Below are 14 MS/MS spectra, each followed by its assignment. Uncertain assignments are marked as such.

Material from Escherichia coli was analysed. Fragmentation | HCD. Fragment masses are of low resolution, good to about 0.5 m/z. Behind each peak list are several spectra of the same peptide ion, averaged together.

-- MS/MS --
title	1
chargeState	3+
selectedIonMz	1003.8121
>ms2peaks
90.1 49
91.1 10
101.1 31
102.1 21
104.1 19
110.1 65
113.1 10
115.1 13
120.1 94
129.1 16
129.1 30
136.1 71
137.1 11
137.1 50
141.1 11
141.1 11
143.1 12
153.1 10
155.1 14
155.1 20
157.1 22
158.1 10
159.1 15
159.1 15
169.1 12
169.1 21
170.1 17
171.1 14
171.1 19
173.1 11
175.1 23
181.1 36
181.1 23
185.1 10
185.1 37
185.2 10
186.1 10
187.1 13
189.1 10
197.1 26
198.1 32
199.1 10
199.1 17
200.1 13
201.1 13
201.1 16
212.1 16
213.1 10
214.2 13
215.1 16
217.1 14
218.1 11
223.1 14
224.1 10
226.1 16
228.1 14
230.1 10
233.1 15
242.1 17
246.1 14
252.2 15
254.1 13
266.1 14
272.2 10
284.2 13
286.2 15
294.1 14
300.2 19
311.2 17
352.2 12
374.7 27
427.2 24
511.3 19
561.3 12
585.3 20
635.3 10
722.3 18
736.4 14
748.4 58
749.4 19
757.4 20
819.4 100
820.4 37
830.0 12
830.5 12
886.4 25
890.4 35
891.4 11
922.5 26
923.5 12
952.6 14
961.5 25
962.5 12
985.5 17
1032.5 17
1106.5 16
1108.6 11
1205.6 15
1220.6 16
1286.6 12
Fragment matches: y2(2+) +AK 110.1 | y16(2+) 819.4 | b1 +[Carbamidomethyl]-L 171.1 | b2 +A 242.1 | b5 +DCT 561.3 | b13(2+) 830.5 | y1-18 129.1 | a1 143.1 | a2 214.2 | immonium F 120.1
Candidate: [Carbamidomethyl]-LADCTAQD[Carbamidomethyl]LNR[Carbamidomethyl]T[Carbamidomethyl]ELFLVEGDSAGGSAK
Assignment confidence: very low, 35%
Not ruled out: [Carbamidomethyl]-LADCTAQDLNR[Carbamidomethyl]T[Carbamidomethyl]E[Carbamidomethyl]LFLVEGDSAGGSAK [very low, 25%]; [Carbamidomethyl]-LADCTAQDLNR[Carbamidomethyl]T[Carbamidomethyl]ELFLVE[Carbamidomethyl]GDSAGGSAK [very low, 5%]; [Carbamidomethyl]-LAD[Carbamidomethyl]CTAQDLNR[Carbamidomethyl]T[Carbamidomethyl]ELFLVEGDSAGGSAK [very low, 5%]

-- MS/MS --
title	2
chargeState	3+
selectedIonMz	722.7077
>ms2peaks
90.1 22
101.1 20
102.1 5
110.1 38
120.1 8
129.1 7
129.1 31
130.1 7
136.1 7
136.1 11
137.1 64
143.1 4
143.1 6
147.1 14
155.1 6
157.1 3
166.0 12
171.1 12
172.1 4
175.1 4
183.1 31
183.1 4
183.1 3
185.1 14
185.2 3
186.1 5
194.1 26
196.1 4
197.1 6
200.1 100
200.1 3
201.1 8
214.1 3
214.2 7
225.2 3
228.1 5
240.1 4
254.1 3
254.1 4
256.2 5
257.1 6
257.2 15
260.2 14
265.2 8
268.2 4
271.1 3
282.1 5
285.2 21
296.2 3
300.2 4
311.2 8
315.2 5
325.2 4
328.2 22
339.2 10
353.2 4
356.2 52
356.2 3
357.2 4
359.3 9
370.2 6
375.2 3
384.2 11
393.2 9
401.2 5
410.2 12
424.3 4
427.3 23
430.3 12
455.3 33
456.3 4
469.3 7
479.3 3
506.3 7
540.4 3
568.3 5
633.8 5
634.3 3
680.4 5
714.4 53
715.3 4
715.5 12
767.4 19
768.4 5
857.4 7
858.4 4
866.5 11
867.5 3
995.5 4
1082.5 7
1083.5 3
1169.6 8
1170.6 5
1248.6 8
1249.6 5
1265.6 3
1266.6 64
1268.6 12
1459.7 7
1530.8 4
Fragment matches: y12(2+) 714.4 | b2 +AQ 200.1 | b4 +VA 370.2 | b2-17 183.1 | b3-17 282.1 | b4-17 353.2 | immonium H 110.1
Candidate: AQVAQIAGK[Carbamyl]PSSEVSMIHAR[Carbamyl]
Assignment confidence: low, 40%

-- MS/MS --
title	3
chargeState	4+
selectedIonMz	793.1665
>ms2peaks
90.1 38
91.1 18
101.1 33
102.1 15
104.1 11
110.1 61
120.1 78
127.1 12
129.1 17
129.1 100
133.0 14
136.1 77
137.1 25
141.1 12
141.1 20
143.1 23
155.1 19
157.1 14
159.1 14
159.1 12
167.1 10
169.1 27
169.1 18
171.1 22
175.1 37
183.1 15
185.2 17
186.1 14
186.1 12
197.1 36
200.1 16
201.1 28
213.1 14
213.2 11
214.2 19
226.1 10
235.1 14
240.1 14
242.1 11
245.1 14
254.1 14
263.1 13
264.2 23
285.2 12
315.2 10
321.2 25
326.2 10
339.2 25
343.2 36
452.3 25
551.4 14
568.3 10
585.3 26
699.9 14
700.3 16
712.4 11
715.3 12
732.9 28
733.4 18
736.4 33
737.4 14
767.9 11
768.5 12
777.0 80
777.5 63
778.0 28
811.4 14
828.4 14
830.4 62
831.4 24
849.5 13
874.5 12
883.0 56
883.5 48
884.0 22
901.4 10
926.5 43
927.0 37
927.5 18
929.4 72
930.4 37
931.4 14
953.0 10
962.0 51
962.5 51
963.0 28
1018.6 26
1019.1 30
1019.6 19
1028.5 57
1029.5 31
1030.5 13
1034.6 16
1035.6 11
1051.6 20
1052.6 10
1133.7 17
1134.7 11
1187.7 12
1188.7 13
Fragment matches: y1 +R 175.1 | y25(3+) 929.4 | b2 +AE 201.1 | b11 1188.7 | y1-18 157.1 | y7-18 712.4 | b2-18 183.1 | b7-18 736.4 | immonium H 110.1 | b7-18 isotope 737.4
Candidate: AELAKLKDLPAITLDGHQVEVC[Carbamidomethyl]ANIGTVR plus a potassium ion in place of a proton (+37.956 Da), site not determined
Assignment confidence: fairly high, 90%

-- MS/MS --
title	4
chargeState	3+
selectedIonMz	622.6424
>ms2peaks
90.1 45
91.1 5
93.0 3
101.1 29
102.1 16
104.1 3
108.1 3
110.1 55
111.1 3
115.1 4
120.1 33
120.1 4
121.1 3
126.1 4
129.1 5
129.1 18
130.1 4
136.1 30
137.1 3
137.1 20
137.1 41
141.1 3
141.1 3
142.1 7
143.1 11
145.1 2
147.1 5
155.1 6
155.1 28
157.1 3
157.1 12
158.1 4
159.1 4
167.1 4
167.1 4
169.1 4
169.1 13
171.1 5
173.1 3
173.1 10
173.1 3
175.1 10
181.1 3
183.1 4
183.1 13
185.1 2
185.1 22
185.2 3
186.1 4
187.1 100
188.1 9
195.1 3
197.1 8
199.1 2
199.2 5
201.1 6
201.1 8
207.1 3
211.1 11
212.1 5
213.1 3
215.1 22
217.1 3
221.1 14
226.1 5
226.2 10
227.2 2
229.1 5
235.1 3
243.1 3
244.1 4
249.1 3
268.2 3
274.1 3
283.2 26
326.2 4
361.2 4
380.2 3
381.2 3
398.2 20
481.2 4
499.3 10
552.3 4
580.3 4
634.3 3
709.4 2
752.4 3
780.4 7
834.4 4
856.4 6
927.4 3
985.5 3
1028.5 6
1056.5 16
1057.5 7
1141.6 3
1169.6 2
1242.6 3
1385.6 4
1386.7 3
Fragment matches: y2(2+) +AK[Deamidated] 110.1 | b2 +TL 215.1 | b8 856.4 | b9 +E 985.5 | b2-18 197.1 | b3-18 268.2 | b4-17 398.2 | a2 187.1 | immonium F 120.1
Candidate: TLAEGQR[Deamidated]VEFEITN[Deamidated]GAK[Deamidated]
Assignment confidence: low, 45%
Not ruled out: TLAEGQ[Deamidated]RVEFEITN[Deamidated]GAK[Deamidated] [low, 40%]

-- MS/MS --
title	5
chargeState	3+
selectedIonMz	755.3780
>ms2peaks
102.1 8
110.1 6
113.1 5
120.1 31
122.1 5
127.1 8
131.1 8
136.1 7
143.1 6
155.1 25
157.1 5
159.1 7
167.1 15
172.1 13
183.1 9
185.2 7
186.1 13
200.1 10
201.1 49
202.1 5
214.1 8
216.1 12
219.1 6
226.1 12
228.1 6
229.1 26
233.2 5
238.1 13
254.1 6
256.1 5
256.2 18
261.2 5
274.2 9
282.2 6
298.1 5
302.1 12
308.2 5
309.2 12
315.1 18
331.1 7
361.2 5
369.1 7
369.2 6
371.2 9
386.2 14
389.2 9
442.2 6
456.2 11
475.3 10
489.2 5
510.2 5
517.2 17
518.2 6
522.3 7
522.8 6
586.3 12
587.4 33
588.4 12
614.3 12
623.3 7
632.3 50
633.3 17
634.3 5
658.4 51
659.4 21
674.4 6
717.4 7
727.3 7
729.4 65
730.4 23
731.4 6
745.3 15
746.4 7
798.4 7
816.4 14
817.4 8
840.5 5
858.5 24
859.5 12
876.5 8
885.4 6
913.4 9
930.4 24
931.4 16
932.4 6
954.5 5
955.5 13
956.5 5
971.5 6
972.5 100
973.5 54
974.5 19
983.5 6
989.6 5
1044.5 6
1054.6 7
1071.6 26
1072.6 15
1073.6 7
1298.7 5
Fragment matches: b3 +GTP 256.2 | y2-18 229.1 | y6-17 632.3 | b3-18 238.1 | b7-18 587.4 | b8-18 658.4 | a2 131.1 | a3 228.1 | immonium F 120.1 | y6-17 isotope 633.3 | b8-18 isotope 659.4
Candidate: GTPGF[Deamidated]SGADLANLVNEAALFAAR[Deamidated]
Assignment confidence: low, 45%
Not ruled out: GTPGF[Deamidated]SGADLANLVN[Deamidated]EAALFAAR [very low, 25%]; GTPGF[Deamidated]SGADLAN[Deamidated]LVNEAALFAAR [very low, 15%]

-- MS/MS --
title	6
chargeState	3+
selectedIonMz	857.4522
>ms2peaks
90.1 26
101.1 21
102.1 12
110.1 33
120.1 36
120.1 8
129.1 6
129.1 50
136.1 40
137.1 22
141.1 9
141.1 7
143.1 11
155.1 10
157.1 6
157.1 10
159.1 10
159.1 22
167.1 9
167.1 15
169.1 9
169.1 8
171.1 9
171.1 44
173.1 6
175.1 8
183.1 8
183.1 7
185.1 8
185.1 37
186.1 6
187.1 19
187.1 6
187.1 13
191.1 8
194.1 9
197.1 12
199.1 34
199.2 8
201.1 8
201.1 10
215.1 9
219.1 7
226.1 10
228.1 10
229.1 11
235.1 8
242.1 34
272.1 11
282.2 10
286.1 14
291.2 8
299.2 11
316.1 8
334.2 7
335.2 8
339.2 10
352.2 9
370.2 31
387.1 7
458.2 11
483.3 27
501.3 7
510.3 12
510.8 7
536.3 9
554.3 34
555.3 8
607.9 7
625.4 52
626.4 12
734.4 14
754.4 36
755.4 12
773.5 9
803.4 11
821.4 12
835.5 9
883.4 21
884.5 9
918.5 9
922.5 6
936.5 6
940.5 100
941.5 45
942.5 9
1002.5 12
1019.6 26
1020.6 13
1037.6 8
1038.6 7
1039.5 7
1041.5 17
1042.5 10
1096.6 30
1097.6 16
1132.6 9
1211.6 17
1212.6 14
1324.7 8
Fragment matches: b1 +[Carbamidomethyl]-V 157.1 | b3(2+) +VI 185.1 | b4 +N 483.3 | b4(2+) 242.1 | b15(2+) 821.4 | y1-17 215.1 | y2-17 272.1 | b21-18(2+) 1132.6 | a1 129.1 | a2 228.1
Candidate: [Carbamidomethyl]-VVINK[Carbamidomethyl]DTTTIIDGVGEEAAIQGR[Carbamidomethyl]
Assignment confidence: very low, 20%
Not ruled out: VVINK[Carbamidomethyl]D[Carbamidomethyl]TTTIIDGVGEEAAIQGR[Carbamidomethyl] [very low, 5%]

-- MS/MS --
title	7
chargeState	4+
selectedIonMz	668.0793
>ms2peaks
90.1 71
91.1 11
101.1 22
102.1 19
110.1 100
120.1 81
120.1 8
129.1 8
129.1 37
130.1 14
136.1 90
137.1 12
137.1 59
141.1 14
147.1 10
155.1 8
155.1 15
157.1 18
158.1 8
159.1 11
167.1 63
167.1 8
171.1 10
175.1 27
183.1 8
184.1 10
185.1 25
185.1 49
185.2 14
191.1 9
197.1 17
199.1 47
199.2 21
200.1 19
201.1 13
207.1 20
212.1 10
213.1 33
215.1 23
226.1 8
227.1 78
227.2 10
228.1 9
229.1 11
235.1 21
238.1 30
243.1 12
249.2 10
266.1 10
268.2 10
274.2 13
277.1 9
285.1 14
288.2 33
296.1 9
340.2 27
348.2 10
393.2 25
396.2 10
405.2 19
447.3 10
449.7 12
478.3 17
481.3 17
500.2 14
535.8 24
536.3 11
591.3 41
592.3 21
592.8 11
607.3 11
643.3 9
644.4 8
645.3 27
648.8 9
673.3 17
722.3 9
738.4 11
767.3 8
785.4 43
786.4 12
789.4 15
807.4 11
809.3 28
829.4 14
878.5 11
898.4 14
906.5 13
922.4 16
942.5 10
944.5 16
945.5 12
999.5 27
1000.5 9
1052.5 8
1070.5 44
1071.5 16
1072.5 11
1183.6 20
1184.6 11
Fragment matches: y13(2+) 785.4 | b2 +KH 266.1 | b3(2+) +F 207.1 | b8 999.5 | b8(2+) 500.2 | y1-17 215.1 | b2-17 249.2 | b3-17 396.2 | b7-18 809.3 | a1 101.1 | a2 238.1 | immonium H 110.1 | immonium F 120.1 | immonium Y 136.1 | b8 isotope 1000.5
Candidate: KHFESTPD[Carbamidomethyl]TPEIIATIH[Carbamidomethyl]GEGYR[Carbamidomethyl]
Assignment confidence: very low, 35%
Not ruled out: KHFE[Carbamidomethyl]STPDTPEIIATIH[Carbamidomethyl]GEGYR[Carbamidomethyl] [very low, 20%]; KHFESTPD[Carbamidomethyl]TPEIIATIHGE[Carbamidomethyl]GYR[Carbamidomethyl] [very low, 15%]; KHFE[Carbamidomethyl]STPDTPEIIATIHGE[Carbamidomethyl]GYR[Carbamidomethyl] [very low, 10%]

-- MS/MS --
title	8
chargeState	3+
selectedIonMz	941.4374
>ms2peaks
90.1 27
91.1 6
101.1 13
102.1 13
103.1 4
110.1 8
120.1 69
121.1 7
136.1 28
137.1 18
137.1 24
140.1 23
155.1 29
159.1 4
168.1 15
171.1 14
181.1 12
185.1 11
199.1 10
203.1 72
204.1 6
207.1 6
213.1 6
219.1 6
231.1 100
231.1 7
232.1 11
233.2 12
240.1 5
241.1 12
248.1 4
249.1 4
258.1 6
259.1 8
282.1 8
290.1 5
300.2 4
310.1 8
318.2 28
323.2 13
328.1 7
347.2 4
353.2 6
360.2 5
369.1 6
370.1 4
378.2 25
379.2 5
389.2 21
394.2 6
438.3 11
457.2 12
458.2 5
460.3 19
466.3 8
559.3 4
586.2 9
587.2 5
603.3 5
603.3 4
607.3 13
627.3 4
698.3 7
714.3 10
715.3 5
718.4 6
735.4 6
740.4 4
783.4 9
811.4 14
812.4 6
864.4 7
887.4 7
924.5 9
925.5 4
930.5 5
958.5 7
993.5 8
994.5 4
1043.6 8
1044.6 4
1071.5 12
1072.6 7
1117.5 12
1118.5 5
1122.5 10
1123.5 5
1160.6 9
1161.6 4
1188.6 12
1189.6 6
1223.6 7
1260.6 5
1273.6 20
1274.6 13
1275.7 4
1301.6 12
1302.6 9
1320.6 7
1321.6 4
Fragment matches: y2 +YK 310.1 | y7(2+) 457.2 | y9(2+) +EE 586.2 | b2 +TE 231.1 | b3 +F 378.2 | b2-18 213.1 | b3-18 360.2 | a2 203.1 | immonium F 120.1 | immonium Y 136.1 | b3 isotope 379.2
Candidate: TEFLFM[Carbamidomethyl]DR[Carbamidomethyl]DALPTEEE[Carbamidomethyl]QFAAYK
Assignment confidence: very low, 15%
Not ruled out: TEFLFM[Carbamidomethyl]DR[Carbamidomethyl]DALPTEEEQFAAYK[Carbamidomethyl] [very low, 15%]; TEFLFM[Carbamidomethyl]DR[Carbamidomethyl]DALPTE[Carbamidomethyl]EEQFAAYK [very low, 10%]; TEFLFM[Carbamidomethyl]DR[Carbamidomethyl]DALPTEE[Carbamidomethyl]EQFAAYK [very low, 10%]

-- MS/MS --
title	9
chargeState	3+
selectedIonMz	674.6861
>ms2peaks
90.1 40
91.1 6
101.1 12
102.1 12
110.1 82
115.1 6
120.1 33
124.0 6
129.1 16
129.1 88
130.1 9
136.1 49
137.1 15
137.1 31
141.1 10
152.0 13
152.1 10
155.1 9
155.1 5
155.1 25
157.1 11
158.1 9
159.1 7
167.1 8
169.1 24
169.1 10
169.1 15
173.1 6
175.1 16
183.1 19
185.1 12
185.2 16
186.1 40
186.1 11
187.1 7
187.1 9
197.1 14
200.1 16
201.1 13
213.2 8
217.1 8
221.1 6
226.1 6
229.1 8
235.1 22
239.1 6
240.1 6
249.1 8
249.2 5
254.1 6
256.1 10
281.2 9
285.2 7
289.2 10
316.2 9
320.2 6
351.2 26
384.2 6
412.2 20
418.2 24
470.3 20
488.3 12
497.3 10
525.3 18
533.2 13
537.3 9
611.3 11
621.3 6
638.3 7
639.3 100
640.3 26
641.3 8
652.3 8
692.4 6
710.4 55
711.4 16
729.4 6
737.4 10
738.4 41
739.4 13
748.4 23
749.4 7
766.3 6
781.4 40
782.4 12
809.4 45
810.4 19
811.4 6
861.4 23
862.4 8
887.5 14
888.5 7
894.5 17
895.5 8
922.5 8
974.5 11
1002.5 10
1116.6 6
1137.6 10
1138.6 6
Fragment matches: y2(2+) +VK[Deamidated] 124.0 | y7(2+) 412.2 | b6 729.4 | y2-18 229.1 | y12-18(2+) 638.3 | b2-18 254.1 | a4 488.3 | immonium H 110.1
Candidate: R[Deamidated]NMINVALNN[Deamidated]GTLQHPVK[Deamidated]
Assignment confidence: low, 60%
Not ruled out: R[Deamidated]NMINVALN[Deamidated]NGTLQHPVK[Deamidated] [very low, 15%]; RNMINVALN[Deamidated]N[Deamidated]GTLQHPVK[Deamidated] [very low, 5%]

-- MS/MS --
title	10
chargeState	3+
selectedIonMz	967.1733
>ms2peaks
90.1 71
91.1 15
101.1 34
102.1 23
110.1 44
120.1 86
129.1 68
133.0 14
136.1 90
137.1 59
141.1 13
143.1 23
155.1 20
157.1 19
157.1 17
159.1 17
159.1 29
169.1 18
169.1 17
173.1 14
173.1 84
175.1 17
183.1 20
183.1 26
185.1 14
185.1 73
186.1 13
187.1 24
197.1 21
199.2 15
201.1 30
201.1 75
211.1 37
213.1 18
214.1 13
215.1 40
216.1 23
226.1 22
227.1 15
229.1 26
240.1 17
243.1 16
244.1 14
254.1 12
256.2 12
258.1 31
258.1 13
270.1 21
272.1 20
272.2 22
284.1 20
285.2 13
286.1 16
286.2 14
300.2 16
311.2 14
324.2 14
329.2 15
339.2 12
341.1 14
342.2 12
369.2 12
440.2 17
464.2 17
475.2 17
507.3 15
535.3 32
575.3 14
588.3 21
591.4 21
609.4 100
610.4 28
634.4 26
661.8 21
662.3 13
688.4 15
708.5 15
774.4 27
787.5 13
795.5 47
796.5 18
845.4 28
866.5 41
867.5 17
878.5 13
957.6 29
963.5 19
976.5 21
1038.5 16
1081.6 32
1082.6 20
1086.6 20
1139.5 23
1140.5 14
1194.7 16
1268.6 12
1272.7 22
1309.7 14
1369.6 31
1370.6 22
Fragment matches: y1 +R[Cation:Na] 197.1 | b2 +AL 185.1 | b3 +V 284.1 | b8-18 787.5 | a2 157.1 | a3 256.2 | immonium Y 136.1 | immonium W 159.1
Candidate: ALVDAELARLAVQNEWEGLVIYGAVR with 2 × a sodium ion in place of a proton (+21.982 Da) (unlocalised)
Assignment confidence: low, 45%
Not ruled out: DGTYSVIPRSPGGEITPEGLMAVGRIAR [very low, 5%]

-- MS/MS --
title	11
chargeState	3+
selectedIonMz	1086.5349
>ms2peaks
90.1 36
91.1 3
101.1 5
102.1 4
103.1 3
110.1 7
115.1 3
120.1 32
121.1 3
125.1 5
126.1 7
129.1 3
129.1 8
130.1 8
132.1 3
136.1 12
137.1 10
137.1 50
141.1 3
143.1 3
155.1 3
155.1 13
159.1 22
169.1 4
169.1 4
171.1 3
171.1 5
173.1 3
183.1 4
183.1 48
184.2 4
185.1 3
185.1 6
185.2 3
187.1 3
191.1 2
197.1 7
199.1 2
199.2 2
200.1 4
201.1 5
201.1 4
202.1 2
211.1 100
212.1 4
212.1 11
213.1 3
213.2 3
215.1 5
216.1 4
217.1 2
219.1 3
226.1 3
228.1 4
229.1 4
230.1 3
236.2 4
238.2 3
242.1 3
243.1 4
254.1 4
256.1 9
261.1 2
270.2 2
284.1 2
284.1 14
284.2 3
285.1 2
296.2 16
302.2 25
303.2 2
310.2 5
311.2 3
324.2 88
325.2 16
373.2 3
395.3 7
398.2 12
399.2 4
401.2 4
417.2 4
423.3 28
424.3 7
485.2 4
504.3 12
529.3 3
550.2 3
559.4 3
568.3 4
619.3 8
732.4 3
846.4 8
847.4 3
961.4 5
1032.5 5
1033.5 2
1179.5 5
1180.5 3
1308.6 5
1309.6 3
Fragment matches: b2 +LG 171.1 | b3 +I 284.1 | y1-18 129.1 | b6-18(2+) 324.2 | a2 143.1 | a3 256.1 | immonium F 120.1 | immonium W 159.1
Candidate: LGIVK[Carbamidomethyl]PWNSTWFANTK[Carbamidomethyl]EFADNLDSDFK
Assignment confidence: very low, 25%
Not ruled out: LGIVK[Carbamidomethyl]PWNSTWFANTKEFADNLD[Carbamidomethyl]SDFK [very low, 5%]; LGIVK[Carbamidomethyl]PWNSTWFANTKEFADNLDSD[Carbamidomethyl]FK [very low, 5%]; LGIVK[Carbamidomethyl]PWNSTWFANTKEFAD[Carbamidomethyl]NLDSDFK [very low, 5%]

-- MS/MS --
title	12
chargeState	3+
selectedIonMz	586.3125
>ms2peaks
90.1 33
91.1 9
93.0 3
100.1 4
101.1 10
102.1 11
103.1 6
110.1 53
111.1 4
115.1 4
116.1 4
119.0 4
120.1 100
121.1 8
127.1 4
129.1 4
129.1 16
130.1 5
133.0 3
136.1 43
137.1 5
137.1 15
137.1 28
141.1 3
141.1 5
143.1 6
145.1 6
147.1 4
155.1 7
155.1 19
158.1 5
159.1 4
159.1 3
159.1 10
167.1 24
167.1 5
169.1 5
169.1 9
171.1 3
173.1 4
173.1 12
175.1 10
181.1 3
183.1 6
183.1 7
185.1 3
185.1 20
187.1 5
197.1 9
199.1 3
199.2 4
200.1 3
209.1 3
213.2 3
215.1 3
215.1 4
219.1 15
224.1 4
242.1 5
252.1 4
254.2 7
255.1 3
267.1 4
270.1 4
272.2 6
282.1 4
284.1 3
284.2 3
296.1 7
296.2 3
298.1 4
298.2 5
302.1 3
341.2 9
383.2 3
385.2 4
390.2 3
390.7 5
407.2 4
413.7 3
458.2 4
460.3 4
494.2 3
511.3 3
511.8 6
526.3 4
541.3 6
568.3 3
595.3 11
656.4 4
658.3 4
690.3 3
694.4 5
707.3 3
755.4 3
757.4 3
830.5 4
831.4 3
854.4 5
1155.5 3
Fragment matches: y1 +K 147.1 | y3(2+) +SV 167.1 | b6 757.4 | b7 +P 854.4 | y1-18 129.1 | a2 219.1 | immonium F 120.1
Candidate: VFQTH[Carbamidomethyl]SPVVD[Carbamidomethyl]SISVK
Assignment confidence: medium, 80%
Not ruled out: [Carbamidomethyl]-VFQTHSPVVD[Carbamidomethyl]SISVK [very low, 10%]

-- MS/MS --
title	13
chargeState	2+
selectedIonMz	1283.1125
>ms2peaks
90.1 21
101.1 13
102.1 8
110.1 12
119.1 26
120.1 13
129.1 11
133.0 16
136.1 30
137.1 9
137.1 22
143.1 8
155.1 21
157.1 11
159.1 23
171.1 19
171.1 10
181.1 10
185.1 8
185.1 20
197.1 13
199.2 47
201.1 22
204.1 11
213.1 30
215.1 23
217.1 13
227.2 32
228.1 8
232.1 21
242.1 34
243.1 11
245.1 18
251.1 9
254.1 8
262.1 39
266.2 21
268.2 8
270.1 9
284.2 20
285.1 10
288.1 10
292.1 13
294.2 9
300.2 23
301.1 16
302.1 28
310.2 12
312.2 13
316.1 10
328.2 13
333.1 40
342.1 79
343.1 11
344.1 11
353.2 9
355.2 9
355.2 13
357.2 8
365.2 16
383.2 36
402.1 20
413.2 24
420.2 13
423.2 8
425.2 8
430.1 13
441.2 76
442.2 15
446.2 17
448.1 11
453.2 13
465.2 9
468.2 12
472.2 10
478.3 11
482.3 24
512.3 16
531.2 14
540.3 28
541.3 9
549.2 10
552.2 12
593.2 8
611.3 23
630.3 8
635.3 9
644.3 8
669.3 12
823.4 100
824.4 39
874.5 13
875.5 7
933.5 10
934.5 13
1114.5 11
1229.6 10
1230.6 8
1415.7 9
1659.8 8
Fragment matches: y10(2+) 611.3 | b1 +[Carbamidomethyl]-L 171.1 | b2 +I 284.2 | y1-18 129.1 | y3-18 357.2 | y14-17 1659.8 | b2-18 266.2 | a1 143.1 | immonium Y 136.1 | immonium W 159.1
Candidate: [Carbamidomethyl]-LIT[Carbamidomethyl]C[Carbamidomethyl]ASEVGIWDYQPDEVVEK
Assignment confidence: very low, 25%
Not ruled out: LIT[Carbamidomethyl]C[Carbamidomethyl]ASEVGIWDYQPDEVVE[Carbamidomethyl]K [very low, 25%]; LIT[Carbamidomethyl]C[Carbamidomethyl]ASEVGIWDYQPDEVVEK[Carbamidomethyl] [very low, 10%]

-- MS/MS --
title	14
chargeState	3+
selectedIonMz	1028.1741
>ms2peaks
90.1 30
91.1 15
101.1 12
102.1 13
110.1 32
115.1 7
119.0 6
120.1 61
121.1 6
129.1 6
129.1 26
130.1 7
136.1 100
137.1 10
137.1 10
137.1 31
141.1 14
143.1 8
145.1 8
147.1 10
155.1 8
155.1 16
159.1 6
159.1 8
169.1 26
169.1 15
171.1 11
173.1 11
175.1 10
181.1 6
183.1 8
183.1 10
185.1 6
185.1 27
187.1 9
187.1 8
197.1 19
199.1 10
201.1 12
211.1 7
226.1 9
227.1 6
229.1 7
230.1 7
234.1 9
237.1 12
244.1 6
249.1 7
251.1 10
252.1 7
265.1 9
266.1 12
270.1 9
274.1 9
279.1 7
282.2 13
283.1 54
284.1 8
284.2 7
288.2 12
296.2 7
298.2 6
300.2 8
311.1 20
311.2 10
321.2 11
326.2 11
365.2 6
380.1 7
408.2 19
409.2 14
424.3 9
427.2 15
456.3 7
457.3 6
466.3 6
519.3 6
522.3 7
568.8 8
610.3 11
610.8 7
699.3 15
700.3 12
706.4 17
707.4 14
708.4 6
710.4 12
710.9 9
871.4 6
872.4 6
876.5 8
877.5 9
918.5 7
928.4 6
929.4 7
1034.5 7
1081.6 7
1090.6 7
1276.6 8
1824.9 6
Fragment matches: y9 1081.6 | b2 +YF 311.1 | y1-17 159.1 | y2-17 274.1 | b8-18 877.5 | a2 283.1 | immonium H 110.1 | immonium F 120.1 | immonium Y 136.1
Candidate: YFTPALTTIHQ[Deamidated]PK[Deamidated]DSLGETAFNMLLDR[Deamidated]
Assignment confidence: very low, 35%
Not ruled out: YFTPALTTIHQPK[Deamidated]DSLGETAFN[Deamidated]MLLDR[Deamidated] [very low, 20%]